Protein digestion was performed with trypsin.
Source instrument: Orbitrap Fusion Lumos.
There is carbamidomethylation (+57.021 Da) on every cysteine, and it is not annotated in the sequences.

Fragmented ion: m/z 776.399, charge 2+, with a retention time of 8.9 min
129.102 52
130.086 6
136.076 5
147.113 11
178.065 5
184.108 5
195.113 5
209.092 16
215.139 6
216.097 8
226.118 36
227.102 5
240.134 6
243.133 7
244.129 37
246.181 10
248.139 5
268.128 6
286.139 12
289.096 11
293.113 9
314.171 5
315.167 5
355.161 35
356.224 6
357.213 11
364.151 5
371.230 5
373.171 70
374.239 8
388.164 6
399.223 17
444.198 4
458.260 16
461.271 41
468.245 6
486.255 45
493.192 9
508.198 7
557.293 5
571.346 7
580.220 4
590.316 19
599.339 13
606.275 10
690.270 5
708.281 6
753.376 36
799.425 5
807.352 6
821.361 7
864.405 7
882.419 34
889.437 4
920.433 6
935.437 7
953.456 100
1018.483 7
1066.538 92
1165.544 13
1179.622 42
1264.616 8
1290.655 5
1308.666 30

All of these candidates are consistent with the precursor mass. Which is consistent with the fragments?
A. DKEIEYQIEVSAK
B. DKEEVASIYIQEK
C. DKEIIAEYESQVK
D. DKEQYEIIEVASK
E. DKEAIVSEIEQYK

Option C, DKEIIAEYESQVK. Matches among the b and y ions: 8 for A, 6 for B, 16 for C, 6 for D and 7 for E.

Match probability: 0.95
What each peak is:
- y1-18, 129.10
- y1-17, 130.09
- imm Y, 136.08
- y1, 147.11
- int. EI-28, 215.14
- int. SQ, 216.10
- b2-18, 226.12
- b2-17, 227.10
- int. EI, 243.13
- b2, 244.13
- y2, 246.18
- int. EY, 293.11
- int. IAE, 314.17
- int. SQV, 315.17
- b3-18, 355.16
- y3-17, 357.21
- int. AEY, 364.15
- int. KEI, 371.23
- b3, 373.17
- y3, 374.24
- a4, 458.26
- y4, 461.27
- b4-18, 468.25
- b4, 486.26
- int. AEYE, 493.19
- a5, 571.35
- y5, 590.32
- b5, 599.34
- y6, 753.38
- b7, 799.43
- y7-18, 864.41
- y7, 882.42
- y8-18, 935.44
- y8, 953.46
- y9, 1066.54
- y10, 1179.62
- y11-18, 1290.66
- y11, 1308.67
Probable second peptide in the scan: CQVFEETQIGGER (2+), giving b2 289.10, b3 388.16, y8 889.44, y9 1018.48, y10 1165.54, y11 1264.62